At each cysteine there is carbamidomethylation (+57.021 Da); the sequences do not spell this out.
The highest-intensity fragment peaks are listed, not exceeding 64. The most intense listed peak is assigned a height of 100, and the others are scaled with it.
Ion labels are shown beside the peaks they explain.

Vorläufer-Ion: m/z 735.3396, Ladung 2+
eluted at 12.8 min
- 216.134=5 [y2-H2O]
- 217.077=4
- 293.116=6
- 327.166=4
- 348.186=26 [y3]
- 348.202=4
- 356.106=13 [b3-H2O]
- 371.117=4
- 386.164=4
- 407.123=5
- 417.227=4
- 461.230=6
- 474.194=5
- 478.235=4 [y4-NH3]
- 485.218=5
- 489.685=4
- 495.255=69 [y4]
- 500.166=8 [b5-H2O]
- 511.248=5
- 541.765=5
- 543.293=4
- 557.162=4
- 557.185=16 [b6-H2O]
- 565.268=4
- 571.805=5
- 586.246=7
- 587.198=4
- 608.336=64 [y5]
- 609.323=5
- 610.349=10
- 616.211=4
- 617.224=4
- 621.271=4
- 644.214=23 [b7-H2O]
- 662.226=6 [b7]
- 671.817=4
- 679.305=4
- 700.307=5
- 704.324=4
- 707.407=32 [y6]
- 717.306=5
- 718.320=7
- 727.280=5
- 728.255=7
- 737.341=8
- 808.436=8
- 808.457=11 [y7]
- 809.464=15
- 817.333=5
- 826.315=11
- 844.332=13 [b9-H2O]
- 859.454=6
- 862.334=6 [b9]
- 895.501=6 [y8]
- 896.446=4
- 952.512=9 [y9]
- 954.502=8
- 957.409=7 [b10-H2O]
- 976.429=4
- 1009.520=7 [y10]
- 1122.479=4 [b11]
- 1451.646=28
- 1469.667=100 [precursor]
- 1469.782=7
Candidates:
- EEDSGGSTVIFNSK, probability 99%
Molecular formula: C61H96N16O26; Theoretical neutral mass: 1468.6682 Da; Mass error: -2.4 ppm; Share of listed intensity explained: 61%; Bond coverage: 8 of 13; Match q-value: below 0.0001; Source protein: Recyclin-1 (RCY1, P39531); Taxon: Saccharomyces cerevisiae; Measured neutral mass: 1468.665 Da; Order not shown by the fragments: E1-S4, N12-K14

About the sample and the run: The sample comes from Saccharomyces cerevisiae. Conditions of this sample: strain: BY4741; material: isolated vacuoles; genotype: vps35 deletion; time: stationary phase. Peptides were produced with trypsin as the protease. The peptides were measured on timsTOF Pro.